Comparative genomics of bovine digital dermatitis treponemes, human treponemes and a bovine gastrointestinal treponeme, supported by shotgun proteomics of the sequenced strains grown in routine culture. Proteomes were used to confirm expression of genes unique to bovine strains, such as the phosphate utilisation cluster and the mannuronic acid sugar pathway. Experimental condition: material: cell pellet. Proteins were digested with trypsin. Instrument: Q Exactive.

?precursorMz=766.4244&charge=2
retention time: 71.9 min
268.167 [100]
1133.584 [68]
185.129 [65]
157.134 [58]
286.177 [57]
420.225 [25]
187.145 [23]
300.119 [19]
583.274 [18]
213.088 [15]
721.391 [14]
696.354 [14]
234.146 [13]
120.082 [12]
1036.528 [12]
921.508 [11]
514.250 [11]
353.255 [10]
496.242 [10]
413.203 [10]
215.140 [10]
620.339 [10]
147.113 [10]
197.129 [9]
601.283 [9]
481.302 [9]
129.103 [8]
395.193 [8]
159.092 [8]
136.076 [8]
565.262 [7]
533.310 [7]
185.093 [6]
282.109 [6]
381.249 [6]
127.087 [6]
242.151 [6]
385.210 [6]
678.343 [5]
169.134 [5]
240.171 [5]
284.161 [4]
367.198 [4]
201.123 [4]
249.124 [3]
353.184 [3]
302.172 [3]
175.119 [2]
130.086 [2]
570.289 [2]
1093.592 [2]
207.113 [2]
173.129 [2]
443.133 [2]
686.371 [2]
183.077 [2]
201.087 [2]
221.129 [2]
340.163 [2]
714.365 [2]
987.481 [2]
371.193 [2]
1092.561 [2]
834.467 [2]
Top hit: ALTLPDSLTSIWSK
Est. probability: 99%
Could also be: none found
Elemental formula: C70H114N16O22 | Theoretical neutral mass: 1530.8294 Da | Precursor error: +3.2 ppm | Protein: Leucine-rich repeat domain-containing protein (TPHV1_40043, A0A0B7GZZ6) | Protein positions: 557-570
Labelled peaks:
ion	m/z
y1	147.113
y2	234.146
y3	420.225
y4	533.310
y5	620.339
y6	721.391
y7	834.467
y8	921.508
y9	1036.528
y10	1133.584
b2	185.129
b3	286.177
y1-H2O	129.103
y1-NH3	130.086
b3-H2O	268.167
b4-H2O	381.249
a2	157.134
int SL-CO	173.129
int PD-CO	185.093
int LT-CO	187.145
int LT-H2O	197.129
int SL	201.123
int PD	213.088
int LT	215.140
int PDS-H2O	282.109
int SLT-H2O	284.161
int PDS	300.119
int SLT	302.172
int LPDS	413.203
int PDSLT	514.250
int PDSLTS	601.283
imm(W)	159.092